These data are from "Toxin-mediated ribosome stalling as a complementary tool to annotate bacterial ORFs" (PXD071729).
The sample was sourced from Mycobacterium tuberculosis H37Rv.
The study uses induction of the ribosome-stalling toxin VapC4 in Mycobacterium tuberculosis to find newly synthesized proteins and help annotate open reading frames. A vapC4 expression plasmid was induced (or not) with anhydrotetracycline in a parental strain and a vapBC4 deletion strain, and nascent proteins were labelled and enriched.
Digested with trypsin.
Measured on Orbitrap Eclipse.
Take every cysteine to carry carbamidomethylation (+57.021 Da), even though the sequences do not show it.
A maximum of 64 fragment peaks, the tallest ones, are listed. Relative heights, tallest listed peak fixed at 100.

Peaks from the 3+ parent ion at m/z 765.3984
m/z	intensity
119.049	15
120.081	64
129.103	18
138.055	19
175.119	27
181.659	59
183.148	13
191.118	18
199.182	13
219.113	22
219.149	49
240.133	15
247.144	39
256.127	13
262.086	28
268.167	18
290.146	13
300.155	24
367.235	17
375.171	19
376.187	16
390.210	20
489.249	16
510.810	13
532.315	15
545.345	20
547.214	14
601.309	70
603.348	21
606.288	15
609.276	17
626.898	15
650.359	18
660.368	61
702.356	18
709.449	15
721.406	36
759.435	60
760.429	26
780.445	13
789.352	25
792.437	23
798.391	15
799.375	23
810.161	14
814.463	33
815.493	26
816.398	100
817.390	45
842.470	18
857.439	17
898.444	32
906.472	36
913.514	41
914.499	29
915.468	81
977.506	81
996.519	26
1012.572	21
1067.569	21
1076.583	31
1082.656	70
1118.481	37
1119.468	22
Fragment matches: 120.08 immonium F; 721.41 y6; 175.12 y1; 996.52 y9; 300.16 b3; 792.44 y7; 1067.57 y10; 650.36 y5
Peptide matches:
- DALVSLGGGAATDVAGFAAATW[Trp->Kynurenin]LR (prob. 35%)